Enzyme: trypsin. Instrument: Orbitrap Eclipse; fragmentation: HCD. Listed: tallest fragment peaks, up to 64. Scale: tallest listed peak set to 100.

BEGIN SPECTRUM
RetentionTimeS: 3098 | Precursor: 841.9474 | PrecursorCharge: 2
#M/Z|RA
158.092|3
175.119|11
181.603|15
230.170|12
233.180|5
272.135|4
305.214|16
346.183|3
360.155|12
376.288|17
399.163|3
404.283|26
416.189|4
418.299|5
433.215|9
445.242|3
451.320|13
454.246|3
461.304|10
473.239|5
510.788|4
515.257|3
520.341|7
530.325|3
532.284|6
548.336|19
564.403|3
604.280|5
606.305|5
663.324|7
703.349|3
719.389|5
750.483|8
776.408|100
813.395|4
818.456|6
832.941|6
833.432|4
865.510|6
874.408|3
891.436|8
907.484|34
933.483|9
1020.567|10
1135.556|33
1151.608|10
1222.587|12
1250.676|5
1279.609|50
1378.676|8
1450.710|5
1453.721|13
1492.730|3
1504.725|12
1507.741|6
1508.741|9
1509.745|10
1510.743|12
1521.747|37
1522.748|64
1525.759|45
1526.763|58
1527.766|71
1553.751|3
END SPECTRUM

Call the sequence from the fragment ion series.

Precursor neutral mass is 1681.880 Da (m/z 841.9474, charge state 2+).

y series read C-terminus first; origin at water plus a proton (19.018):
y1 175.119: +156.101 = R
y3 346.183: +171.064 = a gap that fits G + N (order open)
y4 433.215: +87.032 = S
y5 532.284: +99.069 = V
y6 663.324: +131.040 = M
y7 776.408: +113.084 = L/I
y8 891.436: +115.028 = D
y10 1135.556: +244.120 = a gap that fits F + P, or L/I + M (order open)
y11 1222.587: +87.031 = S
y12 1279.609: +57.022 = G
Between the last y ion and the whole peptide (MH+): 403.28 = V with the terminal +304.21

With a proton (1.007) as the starting point, the b ladder from the N-terminus reads:
b1 404.283: +403.276 = V with the terminal +304.21
b2 461.304: +57.021 = G
b3 548.336: +87.032 = S
b 907.484: +359.148 = residues left unassigned
b 1020.567: +113.083 = L/I
b 1151.608: +131.041 = M
b 1250.676: +99.068 = V

So far the sequence reads (tmtpro)-VGS<gap 244.120>DLMVS<gap 171.064>R, with masses in place of the unread parts. I and L are not distinguished.

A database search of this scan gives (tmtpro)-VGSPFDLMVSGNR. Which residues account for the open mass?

PF accounts for the 244.120 gap (calc. 244.121).
GN accounts for the 171.064 gap (calc. 171.064).
Total: 1681.878 Da calculated, 1681.880 Da from the precursor.

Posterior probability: 99%
Fragment ions: 776.408 [y7] | 1279.609 [y12] | 907.484 [b6] | 1135.556 [y10] | 404.283 [b1] | 548.336 [b3] | 376.288 [a1] | 305.214 [intact tag] | 360.155 [internal PFD] | 1222.587 [y11] | 175.119 [y1] | 1020.567 [b7] | 461.304 [b2] | 1151.608 [b8] | 433.215 [y4] | 891.436 [y8] | 663.324 [y6] | 520.341 [a3] | 532.284 [y5] | 832.941 [parent-H2O++] | 473.239 [internal PFDL] | 604.280 [internal PFDLM] | 1250.676 [b9] | 416.189 [y4-NH3] | 833.432 [parent-NH3++] | 272.135 [y2-NH3] | 703.349 [internal PFDLMV] | 874.408 [y8-NH3] | 346.183 [y3] | 158.092 [y1-NH3] | 530.325 [b3-H2O] | 515.257 [y5-NH3]